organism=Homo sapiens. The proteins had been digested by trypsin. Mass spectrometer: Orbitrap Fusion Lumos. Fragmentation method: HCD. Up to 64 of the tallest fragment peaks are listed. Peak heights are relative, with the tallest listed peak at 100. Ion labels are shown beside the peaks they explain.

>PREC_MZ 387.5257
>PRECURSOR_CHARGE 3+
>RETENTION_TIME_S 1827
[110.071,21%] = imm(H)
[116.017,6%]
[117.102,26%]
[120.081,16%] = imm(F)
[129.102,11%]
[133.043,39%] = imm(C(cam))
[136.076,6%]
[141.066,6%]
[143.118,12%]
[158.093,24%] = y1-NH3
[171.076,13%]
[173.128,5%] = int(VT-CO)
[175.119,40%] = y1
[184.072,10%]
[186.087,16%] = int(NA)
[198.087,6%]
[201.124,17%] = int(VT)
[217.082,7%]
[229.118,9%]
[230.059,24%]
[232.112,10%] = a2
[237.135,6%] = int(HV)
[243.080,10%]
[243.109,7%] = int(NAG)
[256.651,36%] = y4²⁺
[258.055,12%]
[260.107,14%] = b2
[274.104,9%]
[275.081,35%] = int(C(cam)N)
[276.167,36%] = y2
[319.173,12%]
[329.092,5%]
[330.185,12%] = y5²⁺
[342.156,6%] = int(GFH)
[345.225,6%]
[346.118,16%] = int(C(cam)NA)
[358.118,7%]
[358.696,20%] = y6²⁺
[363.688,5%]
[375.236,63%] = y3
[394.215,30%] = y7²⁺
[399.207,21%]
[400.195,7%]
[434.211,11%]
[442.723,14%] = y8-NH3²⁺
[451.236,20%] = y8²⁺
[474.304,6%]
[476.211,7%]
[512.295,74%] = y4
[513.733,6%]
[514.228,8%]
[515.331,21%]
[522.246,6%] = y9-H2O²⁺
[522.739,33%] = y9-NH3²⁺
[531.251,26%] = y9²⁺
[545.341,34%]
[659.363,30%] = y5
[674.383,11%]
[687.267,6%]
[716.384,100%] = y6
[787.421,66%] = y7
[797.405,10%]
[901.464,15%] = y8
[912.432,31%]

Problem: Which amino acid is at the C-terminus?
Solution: Arginine [R].

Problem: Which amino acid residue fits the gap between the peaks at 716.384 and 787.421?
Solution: A gap of 71.037 fits alanine (A), residue mass 71.037.

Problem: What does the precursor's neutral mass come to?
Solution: 1159.555 Da; that is (m/z − 1.00728) times 3.

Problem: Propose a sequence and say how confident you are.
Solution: VC(cam)NAGFHVTR
Match probability: 0.99

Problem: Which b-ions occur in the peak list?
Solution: b2.

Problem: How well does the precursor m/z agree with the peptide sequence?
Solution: The error is -0.3 ppm relative to the theoretical m/z of 387.5258.